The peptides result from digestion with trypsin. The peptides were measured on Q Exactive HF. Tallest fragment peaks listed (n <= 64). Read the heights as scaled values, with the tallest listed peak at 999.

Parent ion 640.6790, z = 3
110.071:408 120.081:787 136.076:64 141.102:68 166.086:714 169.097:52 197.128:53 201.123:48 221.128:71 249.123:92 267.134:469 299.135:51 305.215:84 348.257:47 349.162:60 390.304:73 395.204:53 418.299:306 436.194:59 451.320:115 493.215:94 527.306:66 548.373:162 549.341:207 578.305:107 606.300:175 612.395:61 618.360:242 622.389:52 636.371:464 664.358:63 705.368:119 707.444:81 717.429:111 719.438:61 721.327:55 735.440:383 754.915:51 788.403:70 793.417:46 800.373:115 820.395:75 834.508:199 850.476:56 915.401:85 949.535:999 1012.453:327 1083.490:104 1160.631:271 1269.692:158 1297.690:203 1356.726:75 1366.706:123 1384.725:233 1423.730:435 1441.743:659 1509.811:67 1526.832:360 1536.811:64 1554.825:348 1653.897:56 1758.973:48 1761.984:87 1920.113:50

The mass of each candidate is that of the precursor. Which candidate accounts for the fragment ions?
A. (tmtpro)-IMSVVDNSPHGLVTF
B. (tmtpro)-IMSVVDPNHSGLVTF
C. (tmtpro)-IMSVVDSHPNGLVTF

B
Matches (b and y ions) = 12 for A, 14 for B and 12 for C.

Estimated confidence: confident
Annotation:
110.071: imm H
120.081: imm F
166.086: y1
201.123: int. VT
249.123: y2-H2O
267.134: y2
305.215: cleaved tag
349.162: int. PNH
390.304: a1
395.204: int. HSGL
418.299: b1
436.194: int. PNHS
493.215: int. PNHSG
549.341: b2
606.300: int. PNHSGL
618.360: b3-H2O
636.371: b3
707.444: a4
717.429: b4-H2O
735.440: b4
834.508: b5
949.535: b6
1160.631: b8
1269.692: a9
1297.690: b9
1356.726: a10
1366.706: b10-H2O
1384.725: b10
1423.730: b11-H2O
1441.743: b11
1526.832: a12
1536.811: b12-H2O
1554.825: b12
1653.897: b13